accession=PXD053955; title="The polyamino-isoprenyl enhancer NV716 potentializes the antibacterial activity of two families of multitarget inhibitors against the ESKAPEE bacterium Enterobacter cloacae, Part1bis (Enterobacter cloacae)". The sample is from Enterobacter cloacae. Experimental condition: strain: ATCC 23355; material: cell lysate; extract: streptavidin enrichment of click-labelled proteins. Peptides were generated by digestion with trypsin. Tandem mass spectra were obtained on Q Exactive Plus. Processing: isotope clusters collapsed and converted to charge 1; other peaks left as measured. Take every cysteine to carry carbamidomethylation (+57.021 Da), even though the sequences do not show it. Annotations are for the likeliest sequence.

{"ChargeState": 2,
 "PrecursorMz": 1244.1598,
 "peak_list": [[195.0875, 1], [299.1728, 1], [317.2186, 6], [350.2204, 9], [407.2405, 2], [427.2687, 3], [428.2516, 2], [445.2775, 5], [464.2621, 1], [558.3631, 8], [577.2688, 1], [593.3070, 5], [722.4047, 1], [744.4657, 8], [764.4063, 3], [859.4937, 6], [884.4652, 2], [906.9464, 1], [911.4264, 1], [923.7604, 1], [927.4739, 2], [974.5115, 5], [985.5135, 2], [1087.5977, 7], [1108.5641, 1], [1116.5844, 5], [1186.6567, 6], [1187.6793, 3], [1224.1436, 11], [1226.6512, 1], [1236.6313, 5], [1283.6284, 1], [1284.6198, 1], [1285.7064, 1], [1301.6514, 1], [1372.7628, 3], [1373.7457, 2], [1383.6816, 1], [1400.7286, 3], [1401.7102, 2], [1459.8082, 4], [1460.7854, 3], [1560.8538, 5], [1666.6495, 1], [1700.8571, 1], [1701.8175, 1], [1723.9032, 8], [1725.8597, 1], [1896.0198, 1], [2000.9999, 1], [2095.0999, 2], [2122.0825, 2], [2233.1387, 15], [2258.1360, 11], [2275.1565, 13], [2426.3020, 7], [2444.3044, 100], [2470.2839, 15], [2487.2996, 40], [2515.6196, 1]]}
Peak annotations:
- y3, 317.2186
- y4, 445.2775
- y5, 558.3631
- y7, 744.4657
- y8, 859.4937
- y9, 974.5115
- y10, 1087.5977
- y11, 1186.6567
- y13, 1372.7628
- y14, 1459.8082
- y15, 1560.8538
- y16, 1723.9032
- y21, 2275.1565
- b3, 350.2204
- b4, 407.2405
- b5, 464.2621
- b6, 593.3070
- b7, 764.4063
- b8, 927.4739
- b12, 1301.6514
- b13, 1400.7286
- y4-H2O, 427.2687
- y4-NH3, 428.2516
- y21-NH3, 2258.1360
- b12-H2O, 1283.6284
- b12-NH3, 1284.6198
- b13-NH3, 1383.6816
- b16-H2O, 1725.8597
- b17-H2O++, 906.9464
- precursor, 2487.2996
- internal IQG, 299.1728
Proposed peptide: IVHGGEK[Carbamyl]YTSSVVIDDSVIQGIK (fairly confident)
Mods: carbamylation on K7
Calculated monoisotopic mass: 2486.3017 Da
Precursor mass error: +1.4 ppm
Explained intensity: 48%
Protein: Acetate kinase (ackA, A0ABD0BSG2)
Taxon: Enterobacter cloacae
Measured neutral mass: 2486.305 Da
Order not shown by the fragments: I1-V2, S11-V12, S17-V18, G21-K23